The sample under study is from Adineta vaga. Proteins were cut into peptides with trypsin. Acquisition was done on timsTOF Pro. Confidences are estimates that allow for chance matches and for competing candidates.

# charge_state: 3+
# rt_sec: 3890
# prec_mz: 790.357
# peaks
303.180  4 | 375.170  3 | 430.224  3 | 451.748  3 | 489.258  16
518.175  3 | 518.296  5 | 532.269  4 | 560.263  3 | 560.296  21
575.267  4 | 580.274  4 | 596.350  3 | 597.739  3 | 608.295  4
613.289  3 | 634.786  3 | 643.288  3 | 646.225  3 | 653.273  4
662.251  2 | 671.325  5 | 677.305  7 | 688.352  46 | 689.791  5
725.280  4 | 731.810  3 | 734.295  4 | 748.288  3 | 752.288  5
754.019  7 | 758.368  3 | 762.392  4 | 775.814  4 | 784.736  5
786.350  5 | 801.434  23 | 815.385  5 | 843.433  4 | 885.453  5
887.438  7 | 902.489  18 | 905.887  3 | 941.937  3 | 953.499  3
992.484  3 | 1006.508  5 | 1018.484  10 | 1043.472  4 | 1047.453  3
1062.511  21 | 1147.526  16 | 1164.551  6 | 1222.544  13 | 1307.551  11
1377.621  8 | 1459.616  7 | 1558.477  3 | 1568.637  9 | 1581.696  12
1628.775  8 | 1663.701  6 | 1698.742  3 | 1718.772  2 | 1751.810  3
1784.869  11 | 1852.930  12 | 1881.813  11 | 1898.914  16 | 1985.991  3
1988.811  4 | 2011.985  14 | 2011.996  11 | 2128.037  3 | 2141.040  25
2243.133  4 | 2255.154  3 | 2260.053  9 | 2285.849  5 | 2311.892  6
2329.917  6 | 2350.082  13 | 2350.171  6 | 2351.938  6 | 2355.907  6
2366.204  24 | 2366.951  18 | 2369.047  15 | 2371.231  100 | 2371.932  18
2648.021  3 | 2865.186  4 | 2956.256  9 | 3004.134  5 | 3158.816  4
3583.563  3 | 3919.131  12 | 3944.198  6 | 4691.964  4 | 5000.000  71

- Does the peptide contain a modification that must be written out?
  Yes. On the peptide: carbamidomethylation on C10 and carbamidomethylation on C11.

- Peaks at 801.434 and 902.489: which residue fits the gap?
  Here the gap is 101.055, a match for threonine (T) with its residue mass of 101.048.

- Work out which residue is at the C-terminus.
  R, that is, arginine.

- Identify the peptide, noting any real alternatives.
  {"TQFHYLPMEC(+57.02)C(+57.02)TIQAWQR": "almost certain"}

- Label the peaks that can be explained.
  303.180: y2
489.258: y3
560.296: y4
688.352: y5
801.434: y6
902.489: y7
451.748: y7²⁺
1062.511: y8
1222.544: y9
677.305: b5
887.438: b7
1018.484: b8
1147.526: b9
1307.551: b10
734.295: b11²⁺
1568.637: b12
671.325: y5-NH3
885.453: y7-NH3
775.814: b12-H2O²⁺
1663.701: b13-H2O
375.170: int(C(+57.02)TI)
518.175: int(PMEC(+57.02))

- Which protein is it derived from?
  Uncharacterized protein (EDS130_LOCUS38410, A0A815D4H0, Adineta ricciae), residues 429 to 446 (other genes whose proteins hold it: 13).